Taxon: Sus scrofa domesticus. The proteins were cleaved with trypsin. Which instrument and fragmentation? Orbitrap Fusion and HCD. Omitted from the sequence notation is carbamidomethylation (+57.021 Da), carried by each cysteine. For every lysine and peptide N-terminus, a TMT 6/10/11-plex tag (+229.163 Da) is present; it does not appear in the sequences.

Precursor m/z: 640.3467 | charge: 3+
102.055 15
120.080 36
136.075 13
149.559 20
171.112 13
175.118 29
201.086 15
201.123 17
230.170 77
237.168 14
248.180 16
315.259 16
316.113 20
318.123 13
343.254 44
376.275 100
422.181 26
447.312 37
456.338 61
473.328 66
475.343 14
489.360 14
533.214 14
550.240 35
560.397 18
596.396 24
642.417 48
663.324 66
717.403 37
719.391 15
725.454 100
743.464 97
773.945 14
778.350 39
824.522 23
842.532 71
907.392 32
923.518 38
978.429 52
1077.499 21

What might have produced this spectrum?
  LLWTVVAEDIQSCR, probability 0.99

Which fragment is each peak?
175.118 is y(1) | 422.181 is y(3) | 550.240 is y(4) | 663.324 is y(5) | 778.350 is y(6) | 907.392 is y(7) | 978.429 is y(8) | 1077.499 is y(9) | 343.254 is b(1) | 456.338 is b(2) | 642.417 is b(3) | 743.464 is b(4) | 842.532 is b(5) | 318.123 is y(2)-NH3 | 533.214 is y(4)-NH3 | 725.454 is b(4)-H2O | 824.522 is b(5)-H2O | 315.259 is a(1) | 171.112 is int(VA) | 201.086 is int(AE) | 201.123 is int(TV) | 316.113 is int(AED) | 102.055 is immonium E | 230.170 is intact tag

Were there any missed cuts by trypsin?
It has none.